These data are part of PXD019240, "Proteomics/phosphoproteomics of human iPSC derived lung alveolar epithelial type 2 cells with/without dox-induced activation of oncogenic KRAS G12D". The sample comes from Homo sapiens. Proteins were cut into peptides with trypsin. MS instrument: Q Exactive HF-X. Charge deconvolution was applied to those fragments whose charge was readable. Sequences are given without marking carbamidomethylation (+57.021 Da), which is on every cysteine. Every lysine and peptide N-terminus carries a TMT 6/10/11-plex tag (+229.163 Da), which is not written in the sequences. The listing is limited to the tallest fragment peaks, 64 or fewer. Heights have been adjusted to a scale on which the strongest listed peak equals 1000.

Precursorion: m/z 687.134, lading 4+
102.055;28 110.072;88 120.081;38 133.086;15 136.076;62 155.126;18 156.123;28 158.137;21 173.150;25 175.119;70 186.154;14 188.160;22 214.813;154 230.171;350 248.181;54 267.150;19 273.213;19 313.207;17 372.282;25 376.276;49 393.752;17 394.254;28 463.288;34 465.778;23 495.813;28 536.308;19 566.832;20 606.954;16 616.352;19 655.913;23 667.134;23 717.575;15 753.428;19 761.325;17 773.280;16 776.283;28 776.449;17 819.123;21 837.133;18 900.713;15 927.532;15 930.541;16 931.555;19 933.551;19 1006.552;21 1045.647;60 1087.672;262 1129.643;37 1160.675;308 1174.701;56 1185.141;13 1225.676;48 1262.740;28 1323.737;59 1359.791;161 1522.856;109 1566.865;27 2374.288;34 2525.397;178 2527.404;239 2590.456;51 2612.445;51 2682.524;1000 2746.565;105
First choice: M[Oxidation]LFKDDYPSSPPKCK
Chance of being right: 0.90
Mods: oxidation on M1 | Formula: C113[13C]16H205N23[15N]4O33S2 | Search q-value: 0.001 | Protein: SUMO-conjugating enzyme UBC9 (UBE2I, P63279) | Position in protein: 62-76 | Measured neutral mass: 2744.507 Da | Order not fixed by the main ion series: M1-S9, P12-K13
Ion assignments: 120.08 (imm F), 136.08 (imm Y), 230.17 (whole tag), 376.28 (y1), 495.81 (y4²⁺), 536.31 (y2), 1045.65 (b5-CH4SO), 1087.67 (y5), 1160.68 (b6-CH4SO), 1174.70 (y6), 1323.74 (b7-CH4SO)